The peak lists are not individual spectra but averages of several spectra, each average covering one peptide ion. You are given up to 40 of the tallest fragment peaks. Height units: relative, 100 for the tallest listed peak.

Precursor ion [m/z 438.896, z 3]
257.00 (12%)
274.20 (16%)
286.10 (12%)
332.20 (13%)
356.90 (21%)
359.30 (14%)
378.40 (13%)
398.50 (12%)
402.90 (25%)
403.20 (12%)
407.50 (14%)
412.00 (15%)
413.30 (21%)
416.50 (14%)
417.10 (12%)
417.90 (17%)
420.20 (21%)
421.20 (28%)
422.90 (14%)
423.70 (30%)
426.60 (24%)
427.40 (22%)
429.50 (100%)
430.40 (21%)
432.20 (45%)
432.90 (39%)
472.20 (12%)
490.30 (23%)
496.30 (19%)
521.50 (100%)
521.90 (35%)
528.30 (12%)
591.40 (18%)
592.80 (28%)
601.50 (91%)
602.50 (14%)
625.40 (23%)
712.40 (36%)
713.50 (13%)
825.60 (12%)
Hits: {"IC(+57.02)SEISEVHLK": "99%"}
PTMs: carbamidomethylation on C2; Residues the ladder does not order: S3-E4, V8-H9, L10-K11
Annotated peaks:
y4: 496.30
y5: 625.40
y6: 712.40
y6²⁺: 356.90
y7: 825.60
y7²⁺: 413.30
y9²⁺: 521.50
y10²⁺: 601.50
b2: 274.20
b4: 490.30
b9²⁺: 528.30
b4-H2O: 472.20
precursor-H2O³⁺: 432.90
y6 iso1: 713.50

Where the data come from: Source organism: Schizosaccharomyces pombe. Note that fragmentation was by CID. Fragment masses are of low resolution, good to about 0.5 m/z.